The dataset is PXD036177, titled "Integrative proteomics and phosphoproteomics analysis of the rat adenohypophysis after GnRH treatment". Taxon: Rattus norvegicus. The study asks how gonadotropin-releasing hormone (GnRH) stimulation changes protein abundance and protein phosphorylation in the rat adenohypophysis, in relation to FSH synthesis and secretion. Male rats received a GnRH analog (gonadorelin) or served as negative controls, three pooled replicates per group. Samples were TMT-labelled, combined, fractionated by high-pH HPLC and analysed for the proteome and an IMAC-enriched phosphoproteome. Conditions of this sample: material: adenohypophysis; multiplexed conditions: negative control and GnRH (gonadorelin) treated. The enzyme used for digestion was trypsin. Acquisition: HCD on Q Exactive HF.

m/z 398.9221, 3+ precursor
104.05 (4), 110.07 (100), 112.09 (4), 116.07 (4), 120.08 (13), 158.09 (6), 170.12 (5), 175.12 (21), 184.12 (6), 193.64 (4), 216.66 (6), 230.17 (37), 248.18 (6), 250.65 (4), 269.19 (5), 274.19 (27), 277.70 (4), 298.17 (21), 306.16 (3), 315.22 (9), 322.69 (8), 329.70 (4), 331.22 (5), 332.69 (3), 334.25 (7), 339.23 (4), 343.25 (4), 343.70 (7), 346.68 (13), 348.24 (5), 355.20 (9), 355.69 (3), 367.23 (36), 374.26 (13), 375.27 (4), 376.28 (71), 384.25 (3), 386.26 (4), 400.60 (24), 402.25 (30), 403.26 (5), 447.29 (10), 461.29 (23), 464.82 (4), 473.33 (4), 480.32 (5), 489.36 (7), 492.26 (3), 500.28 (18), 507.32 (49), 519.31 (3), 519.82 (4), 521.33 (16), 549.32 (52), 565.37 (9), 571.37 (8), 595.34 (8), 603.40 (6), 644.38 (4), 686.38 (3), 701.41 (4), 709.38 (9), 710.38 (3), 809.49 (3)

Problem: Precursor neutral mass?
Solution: 1193.744 Da, the result of (m/z minus 1.00728) times 3.

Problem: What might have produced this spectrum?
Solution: [TMT6plex]-RPVIPEVR
Certainty: 95%

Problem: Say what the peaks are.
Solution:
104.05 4 ?
110.07 100 ?
112.09 4 immonium R-NH3
116.07 4 ?
120.08 13 ?
158.09 6 y1-NH3
170.12 5 ?
175.12 21 y1
184.12 6 ?
193.64 4 b1^2+
216.66 6 ?
230.17 37 whole tag
248.18 6 ?
250.65 4 y4^2+
269.19 5 ?
274.19 27 y2
277.70 4 ?
298.17 21 ?
306.16 3 ?
315.22 9 ?
322.69 8 ?
329.70 4 ?
331.22 5 ?
332.69 3 ?
334.25 7 ?
339.23 4 b4-H2O^2+
343.25 4 ?
343.70 7 ?
346.68 13 ?
348.24 5 b4^2+
355.20 9 ?
355.69 3 ?
367.23 36 ?
374.26 13 ?
375.27 4 ?
376.28 71 ?
384.25 3 ?
386.26 4 ?
400.60 24 ?
402.25 30 ?
403.26 5 ?
447.29 10 ?
461.29 23 b6^2+
464.82 4 ?
473.33 4 ?
480.32 5 ?
489.36 7 ?
492.26 3 ?
500.28 18 y4
507.32 49 ?
519.31 3 ?
519.82 4 ?
521.33 16 ?
549.32 52 ?
565.37 9 b3-NH3
571.37 8 ?
595.34 8 ?
603.40 6 ?
644.38 4 ?
686.38 3 ?
701.41 4 ?
709.38 9 ?
710.38 3 ?
809.49 3 y7

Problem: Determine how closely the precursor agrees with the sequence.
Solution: The m/z calculates to 398.9222, so the error is -0.2 ppm.